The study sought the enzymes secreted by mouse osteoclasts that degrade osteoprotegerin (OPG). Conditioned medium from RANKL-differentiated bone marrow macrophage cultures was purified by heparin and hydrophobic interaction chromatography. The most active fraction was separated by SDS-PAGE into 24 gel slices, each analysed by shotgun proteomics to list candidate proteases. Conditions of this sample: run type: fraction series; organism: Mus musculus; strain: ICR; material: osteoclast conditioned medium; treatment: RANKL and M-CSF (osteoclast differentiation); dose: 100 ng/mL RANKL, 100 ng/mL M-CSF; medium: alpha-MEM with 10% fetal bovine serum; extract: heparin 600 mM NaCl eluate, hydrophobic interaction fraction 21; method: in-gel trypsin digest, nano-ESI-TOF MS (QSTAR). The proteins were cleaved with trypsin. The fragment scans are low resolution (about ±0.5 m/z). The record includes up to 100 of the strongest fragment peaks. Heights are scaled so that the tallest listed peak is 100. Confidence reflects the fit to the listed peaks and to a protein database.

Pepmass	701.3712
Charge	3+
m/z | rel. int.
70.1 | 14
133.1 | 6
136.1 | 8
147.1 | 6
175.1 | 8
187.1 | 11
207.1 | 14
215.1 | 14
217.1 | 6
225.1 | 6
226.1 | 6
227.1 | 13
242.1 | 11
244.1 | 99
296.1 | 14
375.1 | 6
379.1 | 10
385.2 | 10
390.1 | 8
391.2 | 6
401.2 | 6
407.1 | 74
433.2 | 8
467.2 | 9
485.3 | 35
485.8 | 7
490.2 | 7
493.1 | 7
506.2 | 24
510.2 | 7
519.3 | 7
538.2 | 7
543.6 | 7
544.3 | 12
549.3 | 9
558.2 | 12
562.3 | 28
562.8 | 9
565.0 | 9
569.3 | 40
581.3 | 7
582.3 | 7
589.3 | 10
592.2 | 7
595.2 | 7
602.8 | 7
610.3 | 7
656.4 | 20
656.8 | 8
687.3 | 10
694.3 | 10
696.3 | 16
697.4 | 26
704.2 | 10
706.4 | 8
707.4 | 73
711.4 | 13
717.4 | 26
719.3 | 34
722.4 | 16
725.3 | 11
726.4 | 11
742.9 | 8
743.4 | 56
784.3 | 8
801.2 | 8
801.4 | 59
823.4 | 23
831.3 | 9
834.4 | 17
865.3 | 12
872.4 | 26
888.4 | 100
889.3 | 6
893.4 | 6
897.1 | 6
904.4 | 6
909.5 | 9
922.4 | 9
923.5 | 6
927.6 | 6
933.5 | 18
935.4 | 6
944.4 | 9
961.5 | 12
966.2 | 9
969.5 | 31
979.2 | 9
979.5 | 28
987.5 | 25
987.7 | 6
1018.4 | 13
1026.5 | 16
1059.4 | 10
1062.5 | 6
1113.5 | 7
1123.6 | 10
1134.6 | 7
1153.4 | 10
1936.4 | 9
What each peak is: y(1) +R = 175.1 | y(5) = 569.3 | y(6) +S = 656.4 | y(7) +S = 743.4 | y(8) +E = 872.4 | y(9) +P = 969.5 | y(9)++ = 485.3 | y(10) +G = 1026.5 | y(11) +P = 1123.6 | y(11)++ = 562.3 | y(18)++ = 909.5 | y(19)++ +A = 944.4 | b(2) +IT = 215.1 | b(4) +AV = 385.2 | b(7) +AHT = 694.3 | b(8) +E = 823.4 | b(9) +V = 922.4 | b(10) +G = 979.5 | b(10)++ = 490.2 | b(18)++ = 865.3 | y(7)-H2O = 725.3 | y(7)-NH3 = 726.4 | y(19)-H2O++ = 935.4 | b(9)-H2O = 904.4 | b(10)-H2O = 961.5 | b(12)-H2O++ = 558.2 | a(2) or y(3)++ = 187.1 | imm. P = 70.1 | b(9) isotope = 923.5
Candidates, best first:
1) ITAVAHTEVGPGPESSPVVVR (0.98)
Modifications: none; Mass error: -11.9 ppm; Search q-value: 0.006; Neutral mass: 2101.092 Da; Order not shown by the fragments: I1-T2, A5-T7, P17-V18